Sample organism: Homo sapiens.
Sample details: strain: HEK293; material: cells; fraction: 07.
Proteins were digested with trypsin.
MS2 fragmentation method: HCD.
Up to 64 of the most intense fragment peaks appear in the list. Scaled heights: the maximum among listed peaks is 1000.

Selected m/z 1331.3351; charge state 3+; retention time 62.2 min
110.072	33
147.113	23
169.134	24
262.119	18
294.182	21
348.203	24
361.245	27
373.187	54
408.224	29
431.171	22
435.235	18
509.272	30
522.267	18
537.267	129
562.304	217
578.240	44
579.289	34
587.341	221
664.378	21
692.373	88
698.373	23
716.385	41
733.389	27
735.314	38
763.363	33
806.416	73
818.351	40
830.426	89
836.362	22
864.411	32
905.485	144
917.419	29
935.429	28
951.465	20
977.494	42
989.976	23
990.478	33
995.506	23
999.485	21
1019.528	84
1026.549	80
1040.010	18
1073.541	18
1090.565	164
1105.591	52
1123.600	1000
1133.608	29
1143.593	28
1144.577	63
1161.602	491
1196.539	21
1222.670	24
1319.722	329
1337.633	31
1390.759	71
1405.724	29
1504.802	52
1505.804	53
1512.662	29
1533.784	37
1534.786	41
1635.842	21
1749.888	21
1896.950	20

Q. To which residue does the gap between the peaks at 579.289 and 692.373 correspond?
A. The gap is 113.084, which matches leucine or isoleucine (L/I), residue mass 113.084.

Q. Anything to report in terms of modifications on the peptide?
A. Yep: oxidation on M17.

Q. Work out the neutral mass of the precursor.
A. It is 3990.983 Da, since (m/z − 1.00728) × 3 gives that value.

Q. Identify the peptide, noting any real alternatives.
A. PLHSSGINVNAAPFQSM[Oxidation]QTVFNMNAPVPPVNEPETLK
P(correct): 95%
Next best: none

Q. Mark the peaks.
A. {"110.07": "imm H", "147.11": "y1", "262.12": "internal FN", "294.18": "internal PVP", "348.20": "b3", "361.25": "y3", "373.19": "internal PFQ", "408.22": "internal PPVN", "431.17": "internal NMNA", "435.24": "b4", "522.27": "b5", "537.27": "b11-NH3^2+", "562.30": "y10^2+", "579.29": "b6", "587.34": "y5", "664.38": "a7", "692.37": "b7", "698.37": "y6-H2O", "716.39": "y6", "735.31": "internal PFQSM[Oxidation]Q", "806.42": "b8", "830.43": "y7", "905.49": "b9", "989.98": "b19-H2O^2+", "990.48": "b19-H2O^2+ isotope", "1019.53": "b10", "1026.55": "y9", "1040.01": "b20-NH3^2+", "1073.54": "b11-NH3", "1090.57": "b11", "1105.59": "y10-H2O", "1123.60": "y10", "1133.61": "a12", "1143.59": "b12-H2O", "1144.58": "b12-NH3", "1161.60": "b12", "1222.67": "y11", "1319.72": "y12", "1390.76": "y13", "1405.72": "b14", "1504.80": "y14", "1505.80": "y14 isotope", "1533.78": "b15", "1534.79": "b15 isotope", "1635.84": "y15", "1749.89": "y16", "1896.95": "y17"}

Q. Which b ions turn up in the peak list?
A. b3, b4, b5, b6, b7, b8, b9, b10, b11, b12, b14 and b15.

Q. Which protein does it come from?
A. Caprin-1 (CAPRIN1, Q14444), residues 500 to 536.

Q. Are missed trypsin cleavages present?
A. No missed cleavages.